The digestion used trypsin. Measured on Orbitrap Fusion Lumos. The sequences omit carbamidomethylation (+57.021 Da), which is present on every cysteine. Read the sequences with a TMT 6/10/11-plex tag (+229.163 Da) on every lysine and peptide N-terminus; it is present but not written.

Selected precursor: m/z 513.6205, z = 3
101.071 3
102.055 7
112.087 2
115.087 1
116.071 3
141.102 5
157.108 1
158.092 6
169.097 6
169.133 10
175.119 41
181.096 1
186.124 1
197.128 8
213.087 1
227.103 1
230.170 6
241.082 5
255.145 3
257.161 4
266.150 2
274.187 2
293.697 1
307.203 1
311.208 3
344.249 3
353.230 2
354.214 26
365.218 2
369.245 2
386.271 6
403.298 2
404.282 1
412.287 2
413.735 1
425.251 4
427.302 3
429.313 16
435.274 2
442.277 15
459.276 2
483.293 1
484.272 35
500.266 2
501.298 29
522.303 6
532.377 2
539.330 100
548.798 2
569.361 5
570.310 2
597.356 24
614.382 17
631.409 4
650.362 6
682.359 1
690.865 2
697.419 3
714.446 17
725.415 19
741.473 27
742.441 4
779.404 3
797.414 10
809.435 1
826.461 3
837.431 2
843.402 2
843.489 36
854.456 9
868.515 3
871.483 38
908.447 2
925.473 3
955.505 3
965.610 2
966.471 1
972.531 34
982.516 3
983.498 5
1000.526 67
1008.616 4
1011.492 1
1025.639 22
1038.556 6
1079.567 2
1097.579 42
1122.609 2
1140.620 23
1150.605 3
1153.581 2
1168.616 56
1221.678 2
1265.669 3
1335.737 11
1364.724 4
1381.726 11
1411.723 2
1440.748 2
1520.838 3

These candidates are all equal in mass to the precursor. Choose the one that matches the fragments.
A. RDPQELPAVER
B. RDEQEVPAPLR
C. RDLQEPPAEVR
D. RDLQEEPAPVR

Candidate D: RDLQEEPAPVR. Ion matches (b and y): 6 for A, 6 for B, 13 for C and 18 for D.

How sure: secure
Fragment annotation: 175.119 [y1+] | 274.187 [y2+] | 186.124 [y3++] | 442.277 [y4+] | 539.330 [y5+] | 797.414 [y7+] | 925.473 [y8+] | 1038.556 [y9+] | 1153.581 [y10+] | 386.271 [b1+] | 501.298 [b2+] | 614.382 [b3+] | 742.441 [b4+] | 871.483 [b5+] | 1000.526 [b6+] | 1097.579 [b7+] | 1168.616 [b8+] | 1265.669 [b9+] | 157.108 [y1-H2O+] | 158.092 [y1-NH3+] | 257.161 [y2-NH3+] | 353.230 [y3-H2O+] | 354.214 [y3-NH3+] | 425.251 [y4-NH3+] | 522.303 [y5-NH3+] | 650.362 [y6-H2O+] | 779.404 [y7-H2O+] | 908.447 [y8-NH3+] | 483.293 [b2-H2O+] | 484.272 [b2-NH3+] | 597.356 [b3-NH3+] | 725.415 [b4-NH3+] | 854.456 [b5-NH3+] | 982.516 [b6-H2O+] | 983.498 [b6-NH3+] | 1079.567 [b7-H2O+] | 1150.605 [b8-H2O+] | 714.446 [a4+] | 843.489 [a5+] | 972.531 [a6+] | 1140.620 [a8+] | 141.102 [PA-CO internal] | 169.097 [PA internal] | 169.133 [PV-CO internal] | 197.128 [PV internal] | 227.103 [EP internal] | 266.150 [PAP internal] | 365.218 [PAPV internal] | 101.071 [imm Q] | 102.055 [imm E] | 112.087 [imm R-NH3] | 230.170 [intact tag]